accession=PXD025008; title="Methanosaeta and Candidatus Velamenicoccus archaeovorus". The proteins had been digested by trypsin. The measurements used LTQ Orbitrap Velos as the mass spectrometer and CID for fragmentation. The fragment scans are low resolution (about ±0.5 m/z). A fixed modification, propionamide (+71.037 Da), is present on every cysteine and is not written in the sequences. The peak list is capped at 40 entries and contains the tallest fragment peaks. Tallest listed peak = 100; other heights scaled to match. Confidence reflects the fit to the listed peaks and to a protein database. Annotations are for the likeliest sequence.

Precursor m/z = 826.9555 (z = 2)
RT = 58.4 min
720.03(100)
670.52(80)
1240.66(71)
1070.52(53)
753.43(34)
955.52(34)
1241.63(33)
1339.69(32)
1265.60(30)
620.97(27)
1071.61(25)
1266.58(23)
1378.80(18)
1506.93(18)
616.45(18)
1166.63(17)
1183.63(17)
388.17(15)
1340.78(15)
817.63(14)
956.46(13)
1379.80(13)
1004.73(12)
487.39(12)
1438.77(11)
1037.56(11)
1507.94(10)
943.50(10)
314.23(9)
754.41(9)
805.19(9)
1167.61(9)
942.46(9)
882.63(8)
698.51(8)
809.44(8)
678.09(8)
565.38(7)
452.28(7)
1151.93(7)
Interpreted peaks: b3 314.23, y3 388.17, b5-18 452.28, y4 487.39, b6-18 565.38, y5 616.45, y11^2 620.97, y12^2 670.52, b7 698.51, y13^2 720.03, y6 753.43, y6 13C 754.41, b9-18 882.63, y8 955.52, y8 13C 956.46, b10 1037.56, y9 1070.52, y9 13C 1071.61, b11 1166.63, b11 13C 1167.61, y10 1183.63, y11 1240.66, y11 13C 1241.63, b12 1265.60, b12 13C 1266.58, y12 1339.69, y12 13C 1340.78, b13 1378.80, b13 13C 1379.80, y13 1438.77, b14 1506.93, b14 13C 1507.94
Proposed sequence: TIVVGLDMAHEVLQK
Confidence: confident, 99%
Mods: none
Precursor mass error: -0.2 ppm
Bond coverage: 12 of 14
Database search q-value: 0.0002
Residues the ladder does not order: T1-I2, M8-A9